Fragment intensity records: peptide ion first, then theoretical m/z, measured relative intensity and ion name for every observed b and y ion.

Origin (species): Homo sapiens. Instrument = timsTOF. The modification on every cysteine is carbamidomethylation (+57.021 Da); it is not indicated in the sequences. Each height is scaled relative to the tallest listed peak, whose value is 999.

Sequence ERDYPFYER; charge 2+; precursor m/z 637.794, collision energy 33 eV
304.1616 999 y2
401.1779 938 b3
467.2249 580 y3
564.2413 351 b4
614.2933 729 y4
661.2940 304 b5
711.3461 500 y5
808.3624 331 b6
874.4094 439 y6
971.4258 324 b7
989.4363 344 y7
1100.4684 432 b8

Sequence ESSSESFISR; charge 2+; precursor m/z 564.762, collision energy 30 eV
262.1510 577 y2
304.1139 295 b3
375.2350 556 y3
520.1885 186 b5
522.3035 996 y4
609.3355 999 y5
738.3781 310 y6
825.4101 447 y7
912.4421 383 y8
999.4742 362 y9

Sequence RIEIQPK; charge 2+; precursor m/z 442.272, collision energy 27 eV
244.1656 617 y2
372.2242 178 y3
399.2350 523 b3
485.3082 201 y4
512.3191 343 b4
614.3508 270 y5
640.3777 999 b5
727.4349 62 y6
737.4305 142 b6

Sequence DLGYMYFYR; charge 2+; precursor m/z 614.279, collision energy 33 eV
229.1183 595 b2
286.1397 393 b3
485.2507 230 y3
580.2436 365 b5
648.3140 999 y4
779.3545 999 y5
942.4178 988 y6
999.4393 455 y7

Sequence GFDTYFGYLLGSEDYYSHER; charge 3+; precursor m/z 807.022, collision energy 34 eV
320.1241 587 b3
421.1718 435 b4
528.2525 339 y4
549.7280 863 y8(2+)
584.2351 243 b5
593.2440 722 y9(2+)
621.7547 626 y10(2+)
678.2968 271 y11(2+)
691.3158 610 y5
731.3035 265 b6
734.8388 429 y12(2+)
788.3250 305 b7
816.3704 220 y13(2+)
844.8812 954 y14(2+)
918.4154 999 y15(2+)
969.4061 508 y7
999.9471 531 y16(2+)
1050.4709 390 y17(2+)
1064.4724 282 b9
1098.4487 390 y8
1107.9844 514 y18(2+)
1177.5564 429 b10
1185.4807 243 y9
1242.5022 226 y10
1355.5862 305 y11

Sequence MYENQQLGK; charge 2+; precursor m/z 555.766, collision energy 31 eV
295.1111 346 b2
317.2183 679 y3
424.1537 482 b3
445.2769 615 y4
538.1966 111 b4
573.3355 230 y5
666.2552 414 b5
687.3784 999 y6
816.4210 465 y7
907.3978 260 b7
979.4843 312 y8

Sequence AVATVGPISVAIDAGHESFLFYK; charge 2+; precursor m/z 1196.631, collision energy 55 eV
310.1761 999 y2
343.1976 580 b4
442.2660 426 b5
457.2445 595 y3
499.2875 404 b6
570.3286 691 y4
596.3402 455 b7
709.4243 426 b8
717.3970 580 y5
796.4564 264 b9
804.4291 301 y6
933.4716 397 y7
966.5619 353 b11
1079.6459 264 b12
1127.5520 551 y9
1198.5891 455 y10
1426.7002 184 y12
1497.7373 529 y13

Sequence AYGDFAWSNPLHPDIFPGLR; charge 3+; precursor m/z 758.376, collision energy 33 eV
292.1292 318 b3
345.2245 442 y3
407.1561 295 b4
442.2773 511 y4
457.7584 433 y8(2+)
526.2878 815 y9(2+)
554.2245 249 b5
589.3456 318 y5
625.2617 759 b6
631.3562 759 y11(2+)
680.3094 460 b12(2+)
688.3777 350 y12(2+)
702.4297 309 y6
731.8937 529 y13(2+)
811.3409 350 b7
817.4567 207 y7
824.9333 999 y14(2+)
860.4519 677 y15(2+)
914.5094 152 y8
933.9861 364 y16(2+)
991.4996 322 y17(2+)
1012.4159 285 b9
1020.0103 944 y18(2+)
1051.5684 175 y9
1101.5420 226 y19(2+)
1261.7052 152 y11
1375.7480 180 y12